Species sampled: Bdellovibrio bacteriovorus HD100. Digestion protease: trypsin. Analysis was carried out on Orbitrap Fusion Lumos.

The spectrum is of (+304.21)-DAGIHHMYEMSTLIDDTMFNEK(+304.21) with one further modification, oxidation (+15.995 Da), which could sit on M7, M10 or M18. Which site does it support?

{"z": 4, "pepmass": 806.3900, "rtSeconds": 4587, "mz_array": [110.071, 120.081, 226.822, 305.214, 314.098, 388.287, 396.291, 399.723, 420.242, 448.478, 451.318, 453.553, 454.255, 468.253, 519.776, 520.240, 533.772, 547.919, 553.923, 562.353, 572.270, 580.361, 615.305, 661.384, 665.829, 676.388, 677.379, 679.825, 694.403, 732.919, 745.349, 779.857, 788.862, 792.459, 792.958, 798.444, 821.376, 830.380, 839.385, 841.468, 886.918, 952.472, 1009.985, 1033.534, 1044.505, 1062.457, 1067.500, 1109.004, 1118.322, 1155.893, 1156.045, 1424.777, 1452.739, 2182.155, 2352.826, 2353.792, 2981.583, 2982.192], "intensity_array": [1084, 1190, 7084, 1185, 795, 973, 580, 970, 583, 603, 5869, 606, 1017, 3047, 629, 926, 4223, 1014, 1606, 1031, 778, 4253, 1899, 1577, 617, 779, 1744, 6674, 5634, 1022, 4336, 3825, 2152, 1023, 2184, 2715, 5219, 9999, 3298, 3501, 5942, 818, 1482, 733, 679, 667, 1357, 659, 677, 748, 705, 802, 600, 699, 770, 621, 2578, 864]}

(+304.21)-DAGIHHMYEMSTLIDDTM(+15.99)FNEK(+304.21), modified at M18. Looking at b10++ at 745.349, b11++ at 788.862 and b12++ at 839.385, the match is with M18, not with M10. The observation of b7++ at 533.772, b9++ at 679.825 and b10++ at 745.349 is consistent with M18 and inconsistent with M7.

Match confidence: almost certain
Marked peaks:
110.071 → imm H
120.081 → imm F
305.214 → whole tag
399.723 → b5++
420.242 → b1
451.318 → y1
453.553 → b9+++
468.253 → b6++
533.772 → b7++
562.353 → y2-H2O
580.361 → y2
615.305 → b8++
661.384 → b4
676.388 → y3-H2O
677.379 → y3-NH3
679.825 → b9++
694.403 → y3
745.349 → b10++
779.857 → b11-H2O++
788.862 → b11++
798.444 → b5
830.380 → b12-H2O++
839.385 → b12++
841.468 → y4
886.918 → b13-H2O++
952.472 → b14++
1009.985 → b15++
1067.500 → b16++